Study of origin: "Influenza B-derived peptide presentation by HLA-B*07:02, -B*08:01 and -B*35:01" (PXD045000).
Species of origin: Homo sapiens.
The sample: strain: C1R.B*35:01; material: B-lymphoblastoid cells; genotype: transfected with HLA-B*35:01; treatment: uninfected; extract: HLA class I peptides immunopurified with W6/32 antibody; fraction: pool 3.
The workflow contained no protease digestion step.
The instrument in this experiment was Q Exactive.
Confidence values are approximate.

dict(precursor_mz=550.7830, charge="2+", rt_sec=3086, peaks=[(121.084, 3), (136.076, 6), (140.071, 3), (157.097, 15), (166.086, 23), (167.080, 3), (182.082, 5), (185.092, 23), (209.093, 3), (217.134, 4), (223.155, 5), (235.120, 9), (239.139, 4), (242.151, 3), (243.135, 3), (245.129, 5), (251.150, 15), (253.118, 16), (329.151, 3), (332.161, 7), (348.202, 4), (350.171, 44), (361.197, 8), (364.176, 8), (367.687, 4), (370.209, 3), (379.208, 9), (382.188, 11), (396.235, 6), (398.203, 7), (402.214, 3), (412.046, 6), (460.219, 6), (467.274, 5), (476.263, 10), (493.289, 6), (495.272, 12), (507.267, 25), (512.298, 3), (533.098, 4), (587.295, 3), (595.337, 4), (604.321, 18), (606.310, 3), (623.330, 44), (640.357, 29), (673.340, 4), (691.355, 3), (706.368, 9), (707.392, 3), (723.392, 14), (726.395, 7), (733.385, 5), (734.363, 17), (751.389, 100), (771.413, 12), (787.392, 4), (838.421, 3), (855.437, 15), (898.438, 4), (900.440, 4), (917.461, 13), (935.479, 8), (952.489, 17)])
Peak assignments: y(1) 166.086, y(2) 253.118, y(3) 350.171, b(2) 245.129, b(3) 382.188, b(4) 495.272, b(5) 623.330, b(6) 751.389, b(8) 935.479, y(3)-H2O 332.161, y(4)-H2O 460.219, y(7)-H2O 838.421, b(3)-H2O 364.176, b(5)-NH3 606.310, b(6)-H2O 733.385, b(6)-NH3 734.363, b(6)-NH3(2+) 367.687, b(8)-H2O 917.461, a(2) 217.134, a(4) 467.274, a(5) 595.337, a(6) 723.392, int. PS-CO 157.097, int. PS-H2O 167.080, int. PS 185.092, int. HL-CO 223.155, int. PH 235.120, int. LQ 242.151, int. HL 251.150, int. PHL 348.202, int. LQQ 370.209, int. HLQ 379.208, int. PHLQ 476.263, int. HLQQ 507.267, int. PHLQQ 604.321
Match: FPHLQQPSF - 0.99
Modifications: none | Molecular formula: C53H73N13O13 | Calculated mass: 1099.5451 Da | Precursor mass error: +5.8 ppm | Source protein: Sphingomyelin phosphodiesterase 4 (SMPD4, Q9NXE4) | Location: 42-50 | Taxon: Homo sapiens | Neutral mass: 1099.551 Da | Order taken from the database: F1-P2
Probable co-eluting peptide: FPEARAVFY, 2+, precursor 550.29. Ions: y(1) 182.082, y(2) 329.151, y(6) 726.395, b(7) 771.413, y(7) 855.437, y(8) 952.489